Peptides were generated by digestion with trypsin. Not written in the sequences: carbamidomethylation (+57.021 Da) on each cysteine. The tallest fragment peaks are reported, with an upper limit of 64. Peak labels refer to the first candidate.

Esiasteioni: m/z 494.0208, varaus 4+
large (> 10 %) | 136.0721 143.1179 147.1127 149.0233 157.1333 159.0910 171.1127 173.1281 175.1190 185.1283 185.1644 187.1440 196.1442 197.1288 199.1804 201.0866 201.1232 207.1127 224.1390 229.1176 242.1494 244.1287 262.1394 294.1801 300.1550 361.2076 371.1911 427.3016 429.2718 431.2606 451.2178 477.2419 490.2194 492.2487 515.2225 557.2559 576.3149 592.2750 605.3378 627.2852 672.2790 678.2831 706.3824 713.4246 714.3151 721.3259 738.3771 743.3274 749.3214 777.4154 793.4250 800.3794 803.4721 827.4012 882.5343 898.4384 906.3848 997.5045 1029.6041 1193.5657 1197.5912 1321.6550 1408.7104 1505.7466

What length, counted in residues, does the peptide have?
17 residues.

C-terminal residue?
Lysine, i.e. K.

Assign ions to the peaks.
147.1127 -> y1 +K | 262.1394 -> y2 +D | 361.2076 -> y3 +V | 492.2487 -> y4 +M | 605.3378 -> y5 +I | 706.3824 -> y6 +T | 1193.5657 -> y10 | 1321.6550 -> y11 +K | 1408.7104 -> y12 +S | 1505.7466 -> y13 +P | 242.1494 -> b2 +IQ | 244.1287 -> y2-18 | 224.1390 -> b2-18 | 557.2559 -> internal-PSKED | 672.2790 -> internal-PSKEDD

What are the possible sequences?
{"IQIIPSKEDDKTIMVDK": "firm, 99%"}
Likely also present: LAVAEVALSHAEDR (3+, m/z 494.26): 175.1190 -> y1 | 185.1283 -> b2 | 627.2852 -> y5 | 714.3151 -> y6 | 827.4012 -> y7 | 898.4384 -> y8 | 997.5045 -> y9 | 1197.5912 -> y11